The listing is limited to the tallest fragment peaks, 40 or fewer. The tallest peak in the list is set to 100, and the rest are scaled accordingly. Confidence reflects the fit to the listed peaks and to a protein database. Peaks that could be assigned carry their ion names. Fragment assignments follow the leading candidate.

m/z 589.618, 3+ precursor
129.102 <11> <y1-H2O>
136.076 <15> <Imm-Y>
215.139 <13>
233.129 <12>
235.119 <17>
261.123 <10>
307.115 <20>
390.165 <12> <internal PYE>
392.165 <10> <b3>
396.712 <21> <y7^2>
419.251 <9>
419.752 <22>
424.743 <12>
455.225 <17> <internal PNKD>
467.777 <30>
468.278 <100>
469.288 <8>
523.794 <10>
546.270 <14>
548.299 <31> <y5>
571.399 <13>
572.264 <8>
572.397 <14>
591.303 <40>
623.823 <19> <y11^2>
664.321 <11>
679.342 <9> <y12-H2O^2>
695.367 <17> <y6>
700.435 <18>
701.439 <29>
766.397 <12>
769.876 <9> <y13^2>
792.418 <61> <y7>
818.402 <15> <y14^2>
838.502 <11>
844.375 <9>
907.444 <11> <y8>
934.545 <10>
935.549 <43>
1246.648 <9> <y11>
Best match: MPYEPNKDPFGGMRK (99%)
PTMs: none; Molecular formula: C78H119N21O22S2; Theoretical neutral mass: 1765.8280 Da; Share of listed intensity explained: 35%; Protein match: AT-rich interactive domain-containing protein 1B (ARID1B, Q8NFD5); Location: 1343-1357; Taxon: Homo sapiens; Observed mass: 1765.832 Da; Order taken from the database: P5-K7, G11-K15

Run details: Species of origin: Homo sapiens. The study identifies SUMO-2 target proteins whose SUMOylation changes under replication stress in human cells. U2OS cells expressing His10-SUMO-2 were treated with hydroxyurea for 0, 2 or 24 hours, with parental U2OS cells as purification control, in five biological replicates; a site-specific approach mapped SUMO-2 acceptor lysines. Experimental condition: strain: U2OS; treatment: untreated; time: 0 h; extract: His10-SUMO-2 conjugate purification (denaturing). The digest was prepared with trypsin. Method used for fragmentation: HCD.